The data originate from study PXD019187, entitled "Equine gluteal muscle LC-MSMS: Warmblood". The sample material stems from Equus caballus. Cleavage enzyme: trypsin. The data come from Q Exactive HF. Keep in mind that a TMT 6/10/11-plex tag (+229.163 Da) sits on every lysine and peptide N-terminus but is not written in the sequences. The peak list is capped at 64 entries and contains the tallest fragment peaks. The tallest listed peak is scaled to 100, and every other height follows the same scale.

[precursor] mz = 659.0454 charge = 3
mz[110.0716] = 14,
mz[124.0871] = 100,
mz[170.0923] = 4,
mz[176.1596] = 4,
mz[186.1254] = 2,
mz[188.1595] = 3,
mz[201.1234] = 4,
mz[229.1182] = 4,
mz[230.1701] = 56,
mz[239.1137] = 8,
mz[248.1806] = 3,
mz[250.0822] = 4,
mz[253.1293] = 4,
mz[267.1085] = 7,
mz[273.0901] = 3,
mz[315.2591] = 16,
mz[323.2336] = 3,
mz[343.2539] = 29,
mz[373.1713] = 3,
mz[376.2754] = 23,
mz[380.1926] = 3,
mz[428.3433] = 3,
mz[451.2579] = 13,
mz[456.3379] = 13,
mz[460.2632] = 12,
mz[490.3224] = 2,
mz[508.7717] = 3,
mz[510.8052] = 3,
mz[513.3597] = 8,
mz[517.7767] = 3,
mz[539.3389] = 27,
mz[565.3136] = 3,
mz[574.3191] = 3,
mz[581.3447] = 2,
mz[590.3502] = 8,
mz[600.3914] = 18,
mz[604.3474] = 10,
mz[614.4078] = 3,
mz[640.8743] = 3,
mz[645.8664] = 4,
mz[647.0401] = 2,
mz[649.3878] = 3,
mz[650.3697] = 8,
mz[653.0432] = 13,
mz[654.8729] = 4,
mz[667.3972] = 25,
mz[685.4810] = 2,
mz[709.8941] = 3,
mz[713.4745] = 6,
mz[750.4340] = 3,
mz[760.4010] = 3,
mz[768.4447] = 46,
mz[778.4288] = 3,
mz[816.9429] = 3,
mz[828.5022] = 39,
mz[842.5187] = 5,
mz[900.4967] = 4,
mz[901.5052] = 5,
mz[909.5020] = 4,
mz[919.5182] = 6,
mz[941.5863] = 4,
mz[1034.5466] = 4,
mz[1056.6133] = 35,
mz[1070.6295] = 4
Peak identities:
ion	m/z
H immonium	110.0716
cleaved tag	230.1701
a1+	315.2591
b1+	343.2539
y1+	376.2754
a2+	428.3433
b2+	456.3379
y2+	539.3389
b9++	604.3474
b4+	614.4078
b10-H2O++	645.8664
y3-H2O+	649.3878
y3-NH3+	650.3697
precursor-H2O+++	653.0432
b10++	654.8729
y3+	667.3972
b11-H2O++	709.8941
y4-H2O+	750.4340
y11++	760.4010
y4+	768.4447
y12++	816.9429
b6+	842.5187
b8+	1070.6295
ID: LLASIDIDHTQYK - 0.99
Molecular formula: C84[13C]8H149N19[15N]2O26; Calculated monoisotopic mass: 1974.1192 Da; Explained intensity: 47%; Order not fixed by the main ion series: A3-S4, I5-D6, I7-D8